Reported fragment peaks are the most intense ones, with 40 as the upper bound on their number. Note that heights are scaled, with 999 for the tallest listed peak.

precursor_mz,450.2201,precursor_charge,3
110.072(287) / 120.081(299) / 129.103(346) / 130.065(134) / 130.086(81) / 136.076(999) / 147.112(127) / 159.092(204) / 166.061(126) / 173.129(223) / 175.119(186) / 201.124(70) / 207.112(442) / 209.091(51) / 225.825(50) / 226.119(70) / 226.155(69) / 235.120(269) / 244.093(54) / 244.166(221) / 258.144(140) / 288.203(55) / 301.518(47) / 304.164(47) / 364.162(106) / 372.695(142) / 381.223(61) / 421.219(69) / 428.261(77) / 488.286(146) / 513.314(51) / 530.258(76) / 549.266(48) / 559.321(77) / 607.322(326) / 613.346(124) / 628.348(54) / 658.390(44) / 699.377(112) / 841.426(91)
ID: AYWSPHPEHPK, probability 0.99
Modified residues: none
Molecular formula: C64H85N17O16
Calculated monoisotopic mass: 1347.6360 Da
Bond coverage: 6 of 10
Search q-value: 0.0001
Taxon: Streptomyces peucetius
Precursor neutral mass: 1347.638 Da
Order not fixed by the main ion series: A1-S4, P7-E8
Marked peaks: H immonium (110.072); y1-H2O (129.103); y1-NH3 (130.086); Y immonium (136.076); y1 (147.112); W immonium (159.092); a2 (207.112); y2-H2O (226.155); internal PH (235.120); y2 (244.166); y5^2+ (304.164); internal HPE (364.162); y6^2+ (372.695); y3 (381.223); y7^2+ (421.219); y9-NH3^2+ (549.266); y5 (607.322); y7 (841.426)

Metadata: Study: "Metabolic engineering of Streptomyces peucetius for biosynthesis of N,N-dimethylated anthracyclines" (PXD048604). The origin of the sample is Streptomyces peucetius subsp. caesius. Cleavage enzyme: trypsin. The mass spectrometer used was Q Exactive HF, with HCD as the fragmentation method.